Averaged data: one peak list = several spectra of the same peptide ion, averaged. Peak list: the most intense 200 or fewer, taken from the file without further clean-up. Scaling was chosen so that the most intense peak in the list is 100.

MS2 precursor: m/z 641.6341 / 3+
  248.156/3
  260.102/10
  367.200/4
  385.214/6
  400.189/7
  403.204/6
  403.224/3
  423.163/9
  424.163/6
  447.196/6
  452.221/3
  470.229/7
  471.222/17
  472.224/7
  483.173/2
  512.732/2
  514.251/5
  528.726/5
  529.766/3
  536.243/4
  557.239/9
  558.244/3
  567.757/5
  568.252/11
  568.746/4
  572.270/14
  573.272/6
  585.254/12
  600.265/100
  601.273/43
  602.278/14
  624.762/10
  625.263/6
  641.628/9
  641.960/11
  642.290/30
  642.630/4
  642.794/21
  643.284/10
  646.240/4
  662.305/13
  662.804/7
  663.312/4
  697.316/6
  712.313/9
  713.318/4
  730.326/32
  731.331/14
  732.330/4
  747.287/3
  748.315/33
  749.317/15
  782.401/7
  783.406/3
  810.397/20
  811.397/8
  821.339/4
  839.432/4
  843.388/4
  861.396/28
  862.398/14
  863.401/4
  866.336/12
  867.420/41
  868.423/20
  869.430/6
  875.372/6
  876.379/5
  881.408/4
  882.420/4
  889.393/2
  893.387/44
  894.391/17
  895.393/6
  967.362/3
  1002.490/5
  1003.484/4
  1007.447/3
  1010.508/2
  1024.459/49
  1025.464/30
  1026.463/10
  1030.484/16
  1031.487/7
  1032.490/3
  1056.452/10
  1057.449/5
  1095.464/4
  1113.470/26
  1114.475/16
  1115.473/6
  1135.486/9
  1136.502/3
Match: RNEAEPLGYYESEHTK, 0.99
Mods: none
Molecular formula: C83H123N23O30
Explained intensity: 61%
Bond coverage: 11 of 15
Residues whose order the peaks leave open: R1-E3, E11-S12, T15-K16
Peak assignments: 248.156 = y2+ | 367.200 = y3-H2O+ | 385.214 = y3+ | 400.189 = b3+ | 447.196 = y7++ | 471.222 = b4+ | 472.224 = b4+ iso1 | 483.173 = internal ESEH | 514.251 = y4+ | 528.726 = y8++ | 557.239 = y9++ | 572.270 = a5+ | 573.272 = a5+ iso1 | 600.265 = b5+ | 601.273 = b5+ iso1 | 602.278 = b5+ iso2 | 641.628 = parent+++ | 641.960 = parent+++ iso1 | 662.305 = y11++ | 662.804 = y11++ iso1 | 663.312 = y11++ iso2 | 697.316 = b6+ | 712.313 = y6-H2O+ | 713.318 = y6-H2O+ iso1 | 730.326 = y6+ | 731.331 = y6+ iso1 | 732.330 = y6+ iso2 | 782.401 = a7+ | 783.406 = a7+ iso1 | 810.397 = b7+ | 811.397 = b7+ iso1 | 839.432 = a8+ | 867.420 = b8+ | 868.423 = b8+ iso1 | 869.430 = b8+ iso2 | 875.372 = y7-H2O+ | 876.379 = y7-H2O+ iso1 | 893.387 = y7+ | 894.391 = y7+ iso1 | 895.393 = y7+ iso2 | 1002.490 = a9+ | 1003.484 = a9+ iso1 | 1030.484 = b9+ | 1031.487 = b9+ iso1 | 1032.490 = b9+ iso2 | 1056.452 = y8+ | 1057.449 = y8+ iso1 | 1095.464 = y9-H2O+ | 1113.470 = y9+ | 1114.475 = y9+ iso1 | 1115.473 = y9+ iso2

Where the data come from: The sample under study is from Zea mays. Method used for fragmentation: CID.